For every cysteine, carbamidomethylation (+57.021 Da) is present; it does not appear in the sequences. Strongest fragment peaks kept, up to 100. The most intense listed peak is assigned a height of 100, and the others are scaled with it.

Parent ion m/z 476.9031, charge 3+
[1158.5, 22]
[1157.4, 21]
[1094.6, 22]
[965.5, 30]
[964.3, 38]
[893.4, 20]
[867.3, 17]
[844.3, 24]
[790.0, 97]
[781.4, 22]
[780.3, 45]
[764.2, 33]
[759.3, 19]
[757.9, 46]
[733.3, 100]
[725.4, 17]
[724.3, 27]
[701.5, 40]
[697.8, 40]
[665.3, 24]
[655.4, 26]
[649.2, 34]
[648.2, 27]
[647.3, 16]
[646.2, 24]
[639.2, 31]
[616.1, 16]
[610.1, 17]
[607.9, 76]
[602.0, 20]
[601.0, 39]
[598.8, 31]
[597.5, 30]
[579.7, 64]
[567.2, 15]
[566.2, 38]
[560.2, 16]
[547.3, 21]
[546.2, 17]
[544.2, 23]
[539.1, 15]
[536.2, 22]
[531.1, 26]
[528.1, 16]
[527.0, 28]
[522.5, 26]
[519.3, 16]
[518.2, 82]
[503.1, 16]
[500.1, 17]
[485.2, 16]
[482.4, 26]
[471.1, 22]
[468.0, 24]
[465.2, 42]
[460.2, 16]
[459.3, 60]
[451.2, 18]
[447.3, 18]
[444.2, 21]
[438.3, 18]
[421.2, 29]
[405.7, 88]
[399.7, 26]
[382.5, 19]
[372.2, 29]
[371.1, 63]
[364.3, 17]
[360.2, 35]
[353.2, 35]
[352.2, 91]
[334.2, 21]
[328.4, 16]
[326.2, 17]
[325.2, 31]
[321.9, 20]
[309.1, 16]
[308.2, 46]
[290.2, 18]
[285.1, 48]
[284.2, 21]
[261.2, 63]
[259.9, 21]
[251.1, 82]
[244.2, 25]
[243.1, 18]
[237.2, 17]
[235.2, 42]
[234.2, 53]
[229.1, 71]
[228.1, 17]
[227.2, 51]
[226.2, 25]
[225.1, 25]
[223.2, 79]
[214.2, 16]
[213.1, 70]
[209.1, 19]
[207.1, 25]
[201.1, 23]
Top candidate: TIHIAEDMFHSK
Certainty: 99%
Other possibilities: nothing close
Formula: C63H97N17O19S | Explained intensity: 27% | Cleavages seen: 9 of 11 | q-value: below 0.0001 | Species: Bacillus subtilis | Measured neutral mass: 1427.687 Da | Residues whose order the peaks leave open: T1-I2, S11-K12
Ions assigned: 234.2: y2; 325.2: y5^2+; 334.2: b3-H2O; 352.2: b3; 371.1: y3; 382.5: y6^2+; 405.7: y10^3+; 465.2: b4; 471.1: parent-H2O^3+; 518.2: y4; 519.3: y4 isotope; 536.2: b5; 539.1: y9^2+; 607.9: y10^2+; 649.2: y5; 665.3: b6; 764.2: y6; 780.3: b7; 781.4: b7 isotope; 893.4: y7 or b8-H2O; 964.3: y8; 965.5: y8 isotope

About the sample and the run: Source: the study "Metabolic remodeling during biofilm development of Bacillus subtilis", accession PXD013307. The sample originates from Bacillus subtilis subsp. subtilis NCIB 3610 = ATCC 6051 = DSM 10. Recorded for this sample: strain: NCIB 3610; material: pellicle biofilm cells; time: 32 h. enzyme=trypsin. The fragmentation method was HCD. Fragment m/z values are accurate only to about 0.5.